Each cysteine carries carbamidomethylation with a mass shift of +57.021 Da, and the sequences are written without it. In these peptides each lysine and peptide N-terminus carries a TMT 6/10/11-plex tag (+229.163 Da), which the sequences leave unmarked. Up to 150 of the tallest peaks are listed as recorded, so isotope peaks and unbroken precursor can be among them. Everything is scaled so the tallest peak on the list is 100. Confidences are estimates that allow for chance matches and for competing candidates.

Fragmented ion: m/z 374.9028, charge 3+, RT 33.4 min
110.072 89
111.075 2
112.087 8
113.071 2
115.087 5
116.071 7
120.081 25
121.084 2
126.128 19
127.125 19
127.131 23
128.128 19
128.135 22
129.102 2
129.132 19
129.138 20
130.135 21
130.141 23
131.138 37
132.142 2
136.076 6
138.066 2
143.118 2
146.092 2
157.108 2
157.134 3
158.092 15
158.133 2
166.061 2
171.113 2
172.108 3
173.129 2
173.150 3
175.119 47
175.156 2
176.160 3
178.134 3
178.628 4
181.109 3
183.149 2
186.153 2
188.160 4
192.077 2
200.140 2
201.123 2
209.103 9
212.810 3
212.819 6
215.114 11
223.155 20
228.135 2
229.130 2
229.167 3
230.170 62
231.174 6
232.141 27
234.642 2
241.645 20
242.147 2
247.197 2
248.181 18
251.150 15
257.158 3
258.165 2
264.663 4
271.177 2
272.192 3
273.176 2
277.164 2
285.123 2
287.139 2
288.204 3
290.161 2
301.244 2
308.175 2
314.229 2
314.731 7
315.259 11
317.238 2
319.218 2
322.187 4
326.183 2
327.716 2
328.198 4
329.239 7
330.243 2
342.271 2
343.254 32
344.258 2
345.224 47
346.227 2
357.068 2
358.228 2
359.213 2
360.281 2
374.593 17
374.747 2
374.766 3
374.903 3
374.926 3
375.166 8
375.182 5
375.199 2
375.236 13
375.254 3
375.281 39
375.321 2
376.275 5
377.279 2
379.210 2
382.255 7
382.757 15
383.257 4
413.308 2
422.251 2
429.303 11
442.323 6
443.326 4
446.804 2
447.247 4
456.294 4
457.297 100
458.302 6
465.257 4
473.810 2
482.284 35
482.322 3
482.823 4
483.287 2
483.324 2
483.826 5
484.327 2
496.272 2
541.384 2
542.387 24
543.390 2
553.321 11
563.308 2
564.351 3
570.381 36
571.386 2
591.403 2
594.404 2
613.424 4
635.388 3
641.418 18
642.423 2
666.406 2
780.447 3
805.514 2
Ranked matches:
* INLAHIGR [very high]
Mods: only the fixed ones; Elemental formula: C47[13C]4H88N15[15N]O12; Calculated mass: 1121.6872 Da; Precursor mass error: -0.6 ppm; Explained intensity: 71%; Protein match: Type IV pilus assembly protein PilM (Synpcc7942_2453, Q31KD6); Protein's organism: Synechococcus elongatus
What each peak is: y_1 at 175.119 | y_2 at 232.141 | y_3 at 345.224 | y_4 at 482.284 | y_4(2+) at 241.645 | y_5 at 553.321 | y_5(2+) at 277.164 | y_6 at 666.406 | y_7 at 780.447 | b_1 at 343.254 | b_2 at 457.297 | b_3 at 570.381 | b_4 at 641.418 | y_1-18 at 157.108 | y_1-17 at 158.092 | y_2-17 at 215.114 | y_3-17 at 328.198 | y_4-17 at 465.257 | a_1 at 315.259 | a_2 at 429.303 | a_3 at 542.387 | a_4 at 613.424 | parent(3+) at 374.903 | internal-IG-28 at 143.118 | internal-IG at 171.113 | internal-AH-28 at 181.109 | internal-NL-28 at 200.140 | internal-AH at 209.103 | internal-HI-28 at 223.155 | internal-NL at 228.135 | internal-HI at 251.150 | internal-LAH at 322.187 | internal-AHIG at 379.210 | immonium H at 110.072 | immonium R-17 at 112.087 | whole tag at 230.170 | tag reporter at 126.128 | tag reporter at 127.125 | tag reporter at 127.131 | tag reporter at 128.128 | tag reporter at 128.135 | tag reporter at 129.132 | tag reporter at 129.138 | tag reporter at 130.135 | tag reporter at 130.141 | tag reporter at 131.138 | immonium H iso1 at 111.075 | tag reporter iso1 at 132.142 | whole tag iso1 at 231.174 | y_4(2+) iso1 at 242.147 | b_1 iso1 at 344.258 | y_3 iso1 at 346.227 | b_2 iso1 at 458.302 | y_4 iso1 at 483.287 | a_3 iso1 at 543.390 | b_3 iso1 at 571.386 | b_4 iso1 at 642.423

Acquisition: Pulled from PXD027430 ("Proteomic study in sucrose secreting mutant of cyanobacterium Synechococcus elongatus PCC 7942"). The origin of the sample is Synechococcus elongatus PCC 7942 = FACHB-805. Digestion of the proteins employed trypsin. Acquisition instrument: Q Exactive HF.